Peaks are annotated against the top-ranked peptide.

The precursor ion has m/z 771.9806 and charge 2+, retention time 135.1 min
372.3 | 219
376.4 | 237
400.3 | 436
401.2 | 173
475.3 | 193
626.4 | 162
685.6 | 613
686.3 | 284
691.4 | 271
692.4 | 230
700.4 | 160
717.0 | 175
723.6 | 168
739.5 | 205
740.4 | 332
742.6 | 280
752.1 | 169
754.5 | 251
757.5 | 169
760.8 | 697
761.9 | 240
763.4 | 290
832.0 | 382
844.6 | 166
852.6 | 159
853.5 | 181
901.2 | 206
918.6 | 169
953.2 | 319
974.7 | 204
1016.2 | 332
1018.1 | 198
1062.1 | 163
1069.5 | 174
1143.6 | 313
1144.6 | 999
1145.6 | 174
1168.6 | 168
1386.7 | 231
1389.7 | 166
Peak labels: 376.4 y1 | 691.4 y4 | 626.4 b4 | 739.5 b5 | 852.6 b6
Best match: (tmt)-GEPLIISDIK(tmt)
ID confidence: fairly high, 90%
Modified residues: a TMT 6/10/11-plex tag on the N-terminus and a TMT 6/10/11-plex tag on K10 | Formula: C65[13C]8H125N13[15N]2O20 | Calculated mass: 1541.9434 Da | Intensity explained: 10% | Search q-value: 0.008 | Protein match: Glutamate receptor-interacting protein 2 (GRIP2, Q9C0E4) | Protein positions: 580-589 | Precursor neutral mass: 1541.947 Da

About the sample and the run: The specimen is from Homo sapiens. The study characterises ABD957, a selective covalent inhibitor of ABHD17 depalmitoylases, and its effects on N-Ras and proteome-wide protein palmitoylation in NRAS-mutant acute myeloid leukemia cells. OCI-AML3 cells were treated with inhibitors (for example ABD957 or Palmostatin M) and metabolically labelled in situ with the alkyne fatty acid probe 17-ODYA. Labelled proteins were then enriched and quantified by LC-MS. Recorded for this sample: strain: OCI-AML3; material: cells. Digestion of the proteins employed trypsin. The technique used to fragment the peptides was CID. MS2 resolution: low (0.5 m/z tolerance).